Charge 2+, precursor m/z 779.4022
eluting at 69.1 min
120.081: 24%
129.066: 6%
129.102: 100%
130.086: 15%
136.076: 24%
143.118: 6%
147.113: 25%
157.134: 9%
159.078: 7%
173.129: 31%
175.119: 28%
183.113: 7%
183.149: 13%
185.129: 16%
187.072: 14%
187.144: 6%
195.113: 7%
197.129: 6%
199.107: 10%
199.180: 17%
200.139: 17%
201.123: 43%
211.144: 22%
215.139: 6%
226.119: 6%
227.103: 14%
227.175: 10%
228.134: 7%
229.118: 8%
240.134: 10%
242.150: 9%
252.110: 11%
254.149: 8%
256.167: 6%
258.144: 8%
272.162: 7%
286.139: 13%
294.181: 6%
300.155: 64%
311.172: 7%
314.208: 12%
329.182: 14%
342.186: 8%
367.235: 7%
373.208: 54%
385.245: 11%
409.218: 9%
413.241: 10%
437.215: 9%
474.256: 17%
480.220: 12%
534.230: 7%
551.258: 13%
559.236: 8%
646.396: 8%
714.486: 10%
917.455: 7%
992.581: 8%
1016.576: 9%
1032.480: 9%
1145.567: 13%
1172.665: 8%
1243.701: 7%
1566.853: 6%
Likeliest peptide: ADLIIDTDNLTPEK (99%)
PTMs: none | Calculated mass: 1556.7934 Da | Precursor mass error: -2.3 ppm | Share of listed intensity explained: 41% | Bond coverage: 8 of 13 | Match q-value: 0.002 | From protein: Cytidylate kinase (cmk, Q73NR5) | Residues: 158-171 | Taxon: Treponema denticola | Measured neutral mass: 1556.790 Da
Peak annotations:
- y1, 147.113
- y3, 373.208
- y4, 474.256
- y8, 917.455
- y9, 1032.480
- y10, 1145.567
- b2, 187.072
- b3, 300.155
- b4, 413.241
- y1-H2O, 129.102
- y1-NH3, 130.086
- y2-H2O, 258.144
- a2, 159.078
- a3, 272.162
- a4, 385.245
- int(NLT-H2O), 311.172
- int(NLT), 329.182

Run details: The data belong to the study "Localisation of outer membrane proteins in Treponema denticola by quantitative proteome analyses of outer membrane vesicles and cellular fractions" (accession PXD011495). The sample originates from Treponema denticola ATCC 35405. The sample: strain: ATCC 35405. Proteins were subjected to digestion with trypsin. Recorded on Q Exactive.